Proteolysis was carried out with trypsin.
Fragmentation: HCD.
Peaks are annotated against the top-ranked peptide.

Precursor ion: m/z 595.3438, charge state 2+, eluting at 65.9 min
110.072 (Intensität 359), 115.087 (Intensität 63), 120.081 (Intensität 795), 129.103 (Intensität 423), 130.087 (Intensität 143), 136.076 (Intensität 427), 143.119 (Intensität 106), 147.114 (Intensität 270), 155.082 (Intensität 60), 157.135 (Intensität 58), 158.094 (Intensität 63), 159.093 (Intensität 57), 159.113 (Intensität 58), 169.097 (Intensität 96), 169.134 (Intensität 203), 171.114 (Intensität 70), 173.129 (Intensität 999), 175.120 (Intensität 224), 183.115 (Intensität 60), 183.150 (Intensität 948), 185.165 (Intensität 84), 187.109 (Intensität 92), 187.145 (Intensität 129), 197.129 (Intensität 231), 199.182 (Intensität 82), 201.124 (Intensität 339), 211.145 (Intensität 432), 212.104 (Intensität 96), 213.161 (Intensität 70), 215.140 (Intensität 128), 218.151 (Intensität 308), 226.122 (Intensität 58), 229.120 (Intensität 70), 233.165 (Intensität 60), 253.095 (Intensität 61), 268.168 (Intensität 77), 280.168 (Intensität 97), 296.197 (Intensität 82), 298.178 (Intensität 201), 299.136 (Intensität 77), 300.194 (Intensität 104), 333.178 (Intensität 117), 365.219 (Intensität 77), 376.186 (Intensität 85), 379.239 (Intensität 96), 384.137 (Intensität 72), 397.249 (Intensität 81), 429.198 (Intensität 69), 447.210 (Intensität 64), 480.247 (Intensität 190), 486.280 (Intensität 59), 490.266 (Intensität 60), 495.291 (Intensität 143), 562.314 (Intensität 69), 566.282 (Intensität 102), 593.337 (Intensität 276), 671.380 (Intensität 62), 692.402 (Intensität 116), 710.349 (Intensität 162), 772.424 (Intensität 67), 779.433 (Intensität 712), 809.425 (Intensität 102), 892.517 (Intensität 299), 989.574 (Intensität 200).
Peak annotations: 147.11 -> y1 +K | 218.15 -> y2 +A | 333.18 -> y3 +D | 480.25 -> y4 +F | 593.34 -> y5 +L | 692.40 -> y6 +V | 779.43 -> y7 +S | 892.52 -> y8 +L | 989.57 -> y9 +P | 495.29 -> y9²⁺ | 201.12 -> b2 +SL | 298.18 -> b3 +P | 129.10 -> y1-H2O | 130.09 -> y1-NH3 | 486.28 -> y9-H2O²⁺ | 183.12 -> b2-H2O | 280.17 -> b3-H2O | 173.13 -> a2 | 159.11 -> internal SV-CO | 169.10 -> internal SV-H2O | 183.15 -> internal LP-CO | 185.17 -> internal VL-CO | 187.11 -> internal SV | 211.15 -> internal LP | 213.16 -> internal VL | 300.19 -> internal LSV | 376.19 -> internal LFD | 397.25 -> internal PLSV | 120.08 -> immonium F
Suggested sequence: SLPLSVLFDAK
Certainty: 0.99
Chemical formula: C56H92N12O16 | Error: -2.0 ppm | Matched intensity: 67% | Cleavages seen: 9 of 10 | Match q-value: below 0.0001 | Measured neutral mass: 1188.673 Da